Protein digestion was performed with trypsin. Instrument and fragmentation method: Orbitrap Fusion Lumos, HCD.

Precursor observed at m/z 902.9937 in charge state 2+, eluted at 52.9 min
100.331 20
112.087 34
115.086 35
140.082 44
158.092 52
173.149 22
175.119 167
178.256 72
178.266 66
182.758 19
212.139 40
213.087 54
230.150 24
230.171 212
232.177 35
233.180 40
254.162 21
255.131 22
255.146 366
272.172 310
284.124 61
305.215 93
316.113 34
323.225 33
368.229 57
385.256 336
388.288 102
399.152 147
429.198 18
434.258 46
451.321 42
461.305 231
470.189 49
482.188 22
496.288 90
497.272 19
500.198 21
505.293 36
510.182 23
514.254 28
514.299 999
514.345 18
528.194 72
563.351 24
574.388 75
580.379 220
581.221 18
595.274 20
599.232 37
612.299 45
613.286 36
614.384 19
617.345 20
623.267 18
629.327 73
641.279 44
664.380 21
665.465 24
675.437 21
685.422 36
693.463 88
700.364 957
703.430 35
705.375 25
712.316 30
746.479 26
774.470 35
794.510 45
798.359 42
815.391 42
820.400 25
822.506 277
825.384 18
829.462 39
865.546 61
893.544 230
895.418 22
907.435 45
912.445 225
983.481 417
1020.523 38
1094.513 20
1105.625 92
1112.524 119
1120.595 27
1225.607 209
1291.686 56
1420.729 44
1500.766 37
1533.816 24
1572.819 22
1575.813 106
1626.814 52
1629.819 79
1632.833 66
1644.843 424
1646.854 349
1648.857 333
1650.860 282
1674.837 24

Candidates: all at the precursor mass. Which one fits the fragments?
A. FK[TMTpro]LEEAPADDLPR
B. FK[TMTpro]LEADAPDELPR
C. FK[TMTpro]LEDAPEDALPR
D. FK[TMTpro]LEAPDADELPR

Pick D, FK[TMTpro]LEAPDADELPR. Series b and y, matched ions: 12 for A, 17 for B, 14 for C and 20 for D.

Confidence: near certain
Fragment annotation:
mz,ion
112.087,imm R-NH3
158.092,y1-NH3
175.119,y1
213.087,PD internal
254.162,y2-H2O
255.146,y2-NH3
272.172,y2
284.124,APD internal
305.215,tag ion
316.113,ADE internal
368.229,y3-NH3
385.256,y3
399.152,PDAD internal
429.198,ADEL internal
496.288,y4-H2O
497.272,y4-NH3
514.299,y4
528.194,PDADE internal
563.351,b2-NH3
580.379,b2
612.299,y5-NH3
629.327,y5
641.279,PDADEL internal
665.465,a3
675.437,K[TMTpro]LE internal
693.463,b3
700.364,y6
746.479,K[TMTpro]LEA internal
794.510,a4
798.359,y7-NH3
815.391,y7
822.506,b4
829.462,y12 2+
865.546,a5
893.544,b5
895.418,y8-NH3
912.445,y8
983.481,y9
1094.513,y10-H2O
1105.625,b7
1112.524,y10
1225.607,y11
1291.686,b9
1420.729,b10
1533.816,b11